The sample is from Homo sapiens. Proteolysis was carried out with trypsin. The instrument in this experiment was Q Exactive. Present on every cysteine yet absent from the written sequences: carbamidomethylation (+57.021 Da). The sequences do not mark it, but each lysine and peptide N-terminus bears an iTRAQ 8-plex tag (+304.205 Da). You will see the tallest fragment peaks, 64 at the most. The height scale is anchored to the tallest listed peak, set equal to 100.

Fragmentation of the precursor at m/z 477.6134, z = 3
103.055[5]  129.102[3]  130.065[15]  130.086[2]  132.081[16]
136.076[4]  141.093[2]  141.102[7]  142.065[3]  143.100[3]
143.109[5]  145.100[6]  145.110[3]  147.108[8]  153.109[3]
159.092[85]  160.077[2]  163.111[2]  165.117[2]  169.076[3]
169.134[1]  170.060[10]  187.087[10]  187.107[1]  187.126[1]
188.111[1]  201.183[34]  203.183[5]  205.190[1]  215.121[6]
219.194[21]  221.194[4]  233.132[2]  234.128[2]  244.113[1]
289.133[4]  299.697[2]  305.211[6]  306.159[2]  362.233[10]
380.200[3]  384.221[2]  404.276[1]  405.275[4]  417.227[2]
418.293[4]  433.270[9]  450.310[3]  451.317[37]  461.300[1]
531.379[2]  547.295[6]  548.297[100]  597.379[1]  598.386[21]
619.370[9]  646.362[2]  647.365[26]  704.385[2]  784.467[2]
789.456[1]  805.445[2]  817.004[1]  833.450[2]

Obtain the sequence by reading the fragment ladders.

The precursor ion at m/z 477.6134 carries charge 3+, so its neutral mass is 1429.818 Da.

We read the y series from the C-terminus, starting from water plus a proton (19.018):
y1 451.317: +432.299 = K(+304.21)
y2 598.386: +147.069 = F
y3 784.467: +186.081 = W
How far from the last y ion to MH+? 646.36 = a gap that this step does not resolve

b series | from N-terminus | start H+ (1.007):
b1 362.233: +361.226 = G with the terminal +304.21
b2 433.270: +71.037 = A
b3 548.297: +115.027 = D
b4 647.365: +99.068 = V
b5 833.450: +186.085 = W
Gap between the last b ion and the whole peptide (MH+, less water): 579.37 = possibly F + K(+304.21)

The assignment is GADVWFK, and calculation gives its mass as 1429.818 Da.

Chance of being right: 0.99
Labelled peaks: 548.30 = b3, 159.09 = imm. W, 451.32 = y1, 647.37 = b4, 598.39 = y2, 362.23 = b1, 433.27 = b2, 619.37 = a4, 305.21 = whole tag, 405.28 = a2, 805.45 = a5, 384.22 = y3-NH3²⁺, 833.45 = b5, 299.70 = y2²⁺, 784.47 = y3